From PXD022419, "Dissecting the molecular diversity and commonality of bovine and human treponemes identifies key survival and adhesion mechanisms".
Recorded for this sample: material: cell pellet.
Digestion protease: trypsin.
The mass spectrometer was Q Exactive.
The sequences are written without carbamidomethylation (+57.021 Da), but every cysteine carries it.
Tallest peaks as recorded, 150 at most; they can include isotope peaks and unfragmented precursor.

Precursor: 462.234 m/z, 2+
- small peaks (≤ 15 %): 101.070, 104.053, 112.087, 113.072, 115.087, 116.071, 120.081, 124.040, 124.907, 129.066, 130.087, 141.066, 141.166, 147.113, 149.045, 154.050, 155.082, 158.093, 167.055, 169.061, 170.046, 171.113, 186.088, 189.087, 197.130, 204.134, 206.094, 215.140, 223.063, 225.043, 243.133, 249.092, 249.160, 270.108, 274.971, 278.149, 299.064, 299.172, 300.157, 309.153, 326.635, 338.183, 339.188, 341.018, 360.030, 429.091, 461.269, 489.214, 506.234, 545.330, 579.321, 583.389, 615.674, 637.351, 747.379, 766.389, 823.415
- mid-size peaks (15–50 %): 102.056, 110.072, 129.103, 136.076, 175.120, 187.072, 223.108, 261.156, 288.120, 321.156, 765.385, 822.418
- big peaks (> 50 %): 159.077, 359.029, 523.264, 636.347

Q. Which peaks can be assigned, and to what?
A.
175.120 → y1 +R
338.183 → y2 +Y
523.264 → y4 +GQ
636.347 → y5 +L
765.385 → y6 +E
822.418 → y7 +G
159.077 → b2 +TG
288.120 → b3 +E
158.093 → y1-17
321.156 → y2-17
506.234 → y4-17
747.379 → y6-18
141.066 → b2-18
270.108 → b3-18
169.061 → int(GE-18)
171.113 → int(LG)
186.088 → int(GQ)
187.072 → int(GE)
215.140 → int(EL-28)
243.133 → int(EL)
299.172 → int(LGQ)
300.157 → int(GEL)
101.070 → imm Q
102.056 → imm E
112.087 → imm R-17
136.076 → imm Y
339.188 → y2 M+1
637.351 → y5 M+1
766.389 → y6 M+1
823.415 → y7 M+1

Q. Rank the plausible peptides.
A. TGELGQYR
How sure: 0.99

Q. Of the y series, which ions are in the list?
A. y1, y2, y4, y5, y6 and y7.

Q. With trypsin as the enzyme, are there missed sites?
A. No.

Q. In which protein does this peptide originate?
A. DUF5723 domain-containing protein (TPHV1_60064, A0A0B7H2A9, Treponema phagedenis), residues 560 to 567 (not unique: other genes encoding it, 1).